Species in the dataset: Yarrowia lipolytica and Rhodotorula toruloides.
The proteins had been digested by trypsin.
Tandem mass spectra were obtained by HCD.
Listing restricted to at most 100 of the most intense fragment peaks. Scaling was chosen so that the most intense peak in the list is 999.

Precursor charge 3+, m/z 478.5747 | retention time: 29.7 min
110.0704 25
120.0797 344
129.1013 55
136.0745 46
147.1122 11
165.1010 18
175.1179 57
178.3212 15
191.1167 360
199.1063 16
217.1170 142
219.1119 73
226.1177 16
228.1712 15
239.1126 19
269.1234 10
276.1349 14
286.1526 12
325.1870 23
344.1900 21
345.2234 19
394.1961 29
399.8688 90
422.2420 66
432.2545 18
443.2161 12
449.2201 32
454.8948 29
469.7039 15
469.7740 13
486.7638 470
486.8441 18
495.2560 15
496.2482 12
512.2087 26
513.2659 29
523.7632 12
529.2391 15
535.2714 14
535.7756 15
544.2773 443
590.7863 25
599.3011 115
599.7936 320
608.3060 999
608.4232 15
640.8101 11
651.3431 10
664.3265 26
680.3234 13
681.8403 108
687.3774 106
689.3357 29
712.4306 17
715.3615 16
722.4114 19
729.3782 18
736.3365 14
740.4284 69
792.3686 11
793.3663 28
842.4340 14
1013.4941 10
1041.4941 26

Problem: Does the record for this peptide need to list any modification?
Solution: Yes. What should be reported: deamidation on Q5.

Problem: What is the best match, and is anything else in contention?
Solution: AFQDQ(deam)RPGTSGLR
Reliability: 0.99

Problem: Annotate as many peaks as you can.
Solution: 608.31: y11 2+; 486.76: y9 2+; 544.28: y10 2+; 191.12: a2; 120.08: immonium F; 599.79: y11-NH3 2+; 599.30: y11-H2O 2+; 681.84: y12 2+; 687.38: y7; 219.11: b2; 422.24: y8 2+; 175.12: y1; 513.27: int(PGTSGL); 454.89: y12 3+; 344.19: y7 2+; 345.22: y3; 432.25: y4; 535.78: y10-H2O 2+ iso1; 529.24: int(QDQ(deam)R); 535.27: y10-H2O 2+; 276.13: int(FQ); 286.15: int(Q(deam)R)